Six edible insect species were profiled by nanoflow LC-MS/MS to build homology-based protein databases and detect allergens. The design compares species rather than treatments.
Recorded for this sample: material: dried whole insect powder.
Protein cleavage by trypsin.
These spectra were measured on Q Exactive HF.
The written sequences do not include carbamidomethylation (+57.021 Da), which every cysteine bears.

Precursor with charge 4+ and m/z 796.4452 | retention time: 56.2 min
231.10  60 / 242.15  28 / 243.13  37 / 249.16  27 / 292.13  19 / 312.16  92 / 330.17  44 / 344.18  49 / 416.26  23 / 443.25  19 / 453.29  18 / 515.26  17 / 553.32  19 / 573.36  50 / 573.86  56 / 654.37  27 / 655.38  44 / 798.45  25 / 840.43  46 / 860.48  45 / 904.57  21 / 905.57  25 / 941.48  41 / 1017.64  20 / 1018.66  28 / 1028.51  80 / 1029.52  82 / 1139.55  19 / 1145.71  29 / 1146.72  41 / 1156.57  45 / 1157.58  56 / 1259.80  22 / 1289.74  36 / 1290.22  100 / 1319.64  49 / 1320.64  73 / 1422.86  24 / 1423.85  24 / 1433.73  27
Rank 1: VTELYPNVLRPLLIQIYQSTGETHQIR picked at isotope +1, moderate, 80%; alternatively VTELYPN(deam)VLRPLLIQIYQSTGETHQIR, very weak, 5%; alternatively another sequence or form, very weak, 15%
Neutral mass: 3181.752 Da (M+1 peak)
Peak identities (best match):
231.10  60 <n/a> / 242.15  28 <n/a> / 243.13  37 <n/a> / 249.16  27 <n/a> / 292.13  19 <n/a> / 312.16  92 <b3-H2O> / 330.17  44 <b3> / 344.18  49 <TEL internal> / 416.26  23 <y3> / 443.25  19 <b4> / 453.29  18 <n/a> / 515.26  17 <n/a> / 553.32  19 <y4> / 573.36  50 <n/a> / 573.86  56 <n/a> / 654.37  27 <y5> / 655.38  44 <n/a> / 798.45  25 <n/a> / 840.43  46 <y7> / 860.48  45 <n/a> / 904.57  21 <n/a> / 905.57  25 <n/a> / 941.48  41 <y8> / 1017.64  20 <n/a> / 1018.66  28 <n/a> / 1028.51  80 <y9> / 1029.52  82 <y9 13C> / 1139.55  19 <y10-NH3> / 1145.71  29 <n/a> / 1146.72  41 <n/a> / 1156.57  45 <y10> / 1157.58  56 <y10 13C> / 1259.80  22 <n/a> / 1289.74  36 <n/a> / 1290.22  100 <n/a> / 1319.64  49 <y11> / 1320.64  73 <y11 13C> / 1422.86  24 <n/a> / 1423.85  24 <n/a> / 1433.73  27 <n/a>